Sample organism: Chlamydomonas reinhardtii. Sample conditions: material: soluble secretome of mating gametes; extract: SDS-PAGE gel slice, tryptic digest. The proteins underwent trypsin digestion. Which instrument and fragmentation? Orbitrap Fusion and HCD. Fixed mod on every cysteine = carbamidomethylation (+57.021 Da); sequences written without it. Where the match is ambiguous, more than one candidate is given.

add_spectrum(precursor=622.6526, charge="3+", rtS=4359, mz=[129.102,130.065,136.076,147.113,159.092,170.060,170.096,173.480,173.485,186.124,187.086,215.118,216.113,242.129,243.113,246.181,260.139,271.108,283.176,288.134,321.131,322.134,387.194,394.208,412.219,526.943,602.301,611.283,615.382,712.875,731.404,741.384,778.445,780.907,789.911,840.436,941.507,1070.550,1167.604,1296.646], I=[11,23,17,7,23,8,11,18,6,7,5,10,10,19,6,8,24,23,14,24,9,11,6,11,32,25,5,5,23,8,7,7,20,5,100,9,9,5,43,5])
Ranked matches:
1. WTPGKEPEYYGAQIVK, near certain, 99%
Mods: none; Elemental formula: C88H128N20O25; Calculated mass: 1864.9359 Da; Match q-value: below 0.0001; From protein: Thioredoxin domain-containing protein (CHLRE_17g715500v5, A8JDA2); Protein's organism: Chlamydomonas reinhardtii; Measured neutral mass: 1864.936 Da
Fragment ions: 129.102 -> y1-H2O, 136.076 -> Y immonium, 147.113 -> y1, 159.092 -> W immonium, 186.124 -> internal GK, 246.181 -> y2, 260.139 -> a2, 283.176 -> internal PGK, 288.134 -> b2, 412.219 -> internal PGKE, 526.943 -> y14+++, 615.382 -> y6, 712.875 -> y12++, 741.384 -> y13++, 778.445 -> y7, 780.907 -> y14-H2O++, 789.911 -> y14++, 840.436 -> y15++, 941.507 -> y8, 1070.550 -> y9, 1167.604 -> y10, 1296.646 -> y11